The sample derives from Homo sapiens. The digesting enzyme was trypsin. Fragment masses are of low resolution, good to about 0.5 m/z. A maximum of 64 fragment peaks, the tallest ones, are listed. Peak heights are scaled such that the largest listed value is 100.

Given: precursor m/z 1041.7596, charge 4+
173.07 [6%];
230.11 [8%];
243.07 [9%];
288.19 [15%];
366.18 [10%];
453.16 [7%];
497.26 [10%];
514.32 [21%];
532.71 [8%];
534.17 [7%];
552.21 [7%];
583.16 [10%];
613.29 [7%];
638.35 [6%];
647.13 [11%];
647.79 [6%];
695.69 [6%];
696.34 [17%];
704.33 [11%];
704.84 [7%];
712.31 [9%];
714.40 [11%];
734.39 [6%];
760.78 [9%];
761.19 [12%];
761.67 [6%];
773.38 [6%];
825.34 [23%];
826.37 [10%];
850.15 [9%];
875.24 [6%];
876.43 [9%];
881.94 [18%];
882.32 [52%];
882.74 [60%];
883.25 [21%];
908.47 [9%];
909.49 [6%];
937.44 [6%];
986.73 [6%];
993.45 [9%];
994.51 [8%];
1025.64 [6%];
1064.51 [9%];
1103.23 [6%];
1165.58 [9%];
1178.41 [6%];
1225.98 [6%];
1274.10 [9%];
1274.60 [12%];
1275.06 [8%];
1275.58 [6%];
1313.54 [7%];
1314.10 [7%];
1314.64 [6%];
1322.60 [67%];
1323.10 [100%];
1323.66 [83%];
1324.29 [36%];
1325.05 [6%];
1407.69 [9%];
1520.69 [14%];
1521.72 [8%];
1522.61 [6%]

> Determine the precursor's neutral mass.
The expression (m/z − 1.00728) × 4 evaluates to 4163.009 Da.

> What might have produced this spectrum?
DIHSVC(cam)LPAATQNIPPGSTAYVTGWGAQEYAGHTVPELR
Probability: 99%

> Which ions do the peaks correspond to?
| m/z | ion |
|---|---|
| 288.19 | y2 |
| 366.18 | b3 |
| 453.16 | b4 |
| 497.26 | y4-NH3 or b9++ |
| 514.32 | y4 |
| 532.71 | b10++ |
| 534.17 | b5-H2O |
| 552.21 | b5 |
| 583.16 | b11++ |
| 613.29 | y5 |
| 696.34 | y6-H2O |
| 704.33 | b13++ |
| 712.31 | b6 |
| 714.40 | y6 |
| 761.19 | b14++ |
| 825.34 | b7 |
| 826.37 | b7 13C |
| 882.32 | y25+++ |
| 908.47 | y8 |
| 909.49 | y8 13C |
| 993.45 | b9 |
| 1064.51 | b10 |
| 1103.23 | y20++ |
| 1165.58 | b11 |
| 1274.60 | y24++ |
| 1313.54 | y25-H2O++ |
| 1323.10 | y25++ |
| 1407.69 | b13 |
| 1520.69 | b14 |
| 1521.72 | b14 13C |

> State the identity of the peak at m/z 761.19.
Ion b14++ is the peak at m/z 761.19: the first 14 residues (DIHSVCLPAATQNI), charge 2+.